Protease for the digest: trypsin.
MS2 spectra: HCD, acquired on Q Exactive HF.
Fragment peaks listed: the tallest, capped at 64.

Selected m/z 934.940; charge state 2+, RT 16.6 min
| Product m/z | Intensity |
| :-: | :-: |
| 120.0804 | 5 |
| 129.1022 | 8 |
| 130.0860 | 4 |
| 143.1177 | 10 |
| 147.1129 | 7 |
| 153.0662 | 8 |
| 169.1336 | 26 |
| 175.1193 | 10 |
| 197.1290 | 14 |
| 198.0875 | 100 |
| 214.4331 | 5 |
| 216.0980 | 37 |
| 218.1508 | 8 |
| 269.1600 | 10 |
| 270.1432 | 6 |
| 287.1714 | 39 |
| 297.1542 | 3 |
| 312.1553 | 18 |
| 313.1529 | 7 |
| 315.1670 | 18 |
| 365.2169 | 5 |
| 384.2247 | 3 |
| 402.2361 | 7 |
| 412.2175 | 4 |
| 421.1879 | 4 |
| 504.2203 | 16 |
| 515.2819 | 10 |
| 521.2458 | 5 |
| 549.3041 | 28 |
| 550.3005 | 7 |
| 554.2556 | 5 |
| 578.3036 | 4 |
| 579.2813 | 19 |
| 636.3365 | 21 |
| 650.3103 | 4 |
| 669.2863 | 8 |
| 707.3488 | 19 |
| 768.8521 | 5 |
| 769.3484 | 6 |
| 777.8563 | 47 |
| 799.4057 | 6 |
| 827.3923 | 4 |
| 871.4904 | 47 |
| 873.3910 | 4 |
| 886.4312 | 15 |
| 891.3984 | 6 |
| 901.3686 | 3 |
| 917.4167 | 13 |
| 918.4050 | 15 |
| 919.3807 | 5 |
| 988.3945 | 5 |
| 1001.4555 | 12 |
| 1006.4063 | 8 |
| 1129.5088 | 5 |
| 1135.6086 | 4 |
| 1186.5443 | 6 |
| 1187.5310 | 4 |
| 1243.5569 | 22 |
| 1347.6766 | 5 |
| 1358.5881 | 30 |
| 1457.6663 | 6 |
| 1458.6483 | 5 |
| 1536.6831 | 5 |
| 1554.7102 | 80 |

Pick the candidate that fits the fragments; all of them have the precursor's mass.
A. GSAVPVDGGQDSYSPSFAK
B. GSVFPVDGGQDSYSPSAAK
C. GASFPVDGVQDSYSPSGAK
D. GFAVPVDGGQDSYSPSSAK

(A)
Matched b and y ion counts: 19 for A, 2 for B, 4 for C and 2 for D.

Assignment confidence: very strong
Assignments: 120.0804 = imm. F, 129.1022 = y1-H2O, 130.0860 = y1-NH3, 147.1129 = y1, 169.1336 = internal VP-CO, 197.1290 = internal VP, 198.0875 = b3-H2O, 216.0980 = b3, 218.1508 = y2, 287.1714 = a4, 297.1542 = b4-H2O, 312.1553 = internal PVD, 315.1670 = b4, 365.2169 = y3, 384.2247 = a5, 412.2175 = b5, 549.3041 = y5, 554.2556 = internal PVDGGQ, 636.3365 = y6, 768.8521 = y15-H2O²⁺, 769.3484 = y15-NH3²⁺, 777.8563 = y15²⁺, 799.4057 = y7, 827.3923 = y16²⁺, 886.4312 = y8, 1001.4555 = y9, 1129.5088 = y10, 1186.5443 = y11, 1243.5569 = y12, 1358.5881 = y13, 1457.6663 = y14, 1536.6831 = y15-H2O, 1554.7102 = y15